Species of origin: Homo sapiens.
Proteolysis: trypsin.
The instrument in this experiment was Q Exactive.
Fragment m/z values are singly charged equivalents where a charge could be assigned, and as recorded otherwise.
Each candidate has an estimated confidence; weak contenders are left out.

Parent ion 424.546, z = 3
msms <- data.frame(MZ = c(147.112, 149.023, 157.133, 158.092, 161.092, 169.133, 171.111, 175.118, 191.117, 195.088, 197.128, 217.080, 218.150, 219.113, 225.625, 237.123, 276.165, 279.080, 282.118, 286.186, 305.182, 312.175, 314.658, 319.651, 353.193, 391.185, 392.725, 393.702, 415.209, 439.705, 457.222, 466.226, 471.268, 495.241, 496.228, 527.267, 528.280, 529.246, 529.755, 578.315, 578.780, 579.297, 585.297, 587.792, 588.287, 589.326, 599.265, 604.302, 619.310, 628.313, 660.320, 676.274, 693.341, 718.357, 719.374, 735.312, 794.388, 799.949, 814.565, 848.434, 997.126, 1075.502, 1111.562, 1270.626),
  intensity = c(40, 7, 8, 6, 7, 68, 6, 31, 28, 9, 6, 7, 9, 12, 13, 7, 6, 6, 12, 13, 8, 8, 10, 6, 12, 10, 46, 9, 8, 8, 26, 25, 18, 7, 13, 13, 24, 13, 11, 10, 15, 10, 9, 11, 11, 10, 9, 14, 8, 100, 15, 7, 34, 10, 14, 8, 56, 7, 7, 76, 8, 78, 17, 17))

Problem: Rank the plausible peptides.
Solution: PVSGHTDTTASAK (99%)

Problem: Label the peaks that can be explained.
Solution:
147.112 → y1
169.133 → a2
197.128 → b2
218.150 → y2
282.118 → internal-SGH
305.182 → y3
439.705 → b9-H2O(2+)
457.222 → y9-H2O(2+)
466.226 → y9(2+)
529.246 → y11-H2O(2+)
578.315 → y6
578.780 → y12-H2O(2+)
587.792 → y12(2+)
693.341 → y7
794.388 → y8
1075.502 → y11

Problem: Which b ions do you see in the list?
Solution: b2.

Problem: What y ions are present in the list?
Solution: y1, y2, y3, y6, y7, y8, y9, y11 and y12.

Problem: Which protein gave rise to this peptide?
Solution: G protein-regulated inducer of neurite outgrowth 1 (GPRIN1, Q7Z2K8), residues 387 to 399.

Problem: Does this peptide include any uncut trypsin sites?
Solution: No site was missed.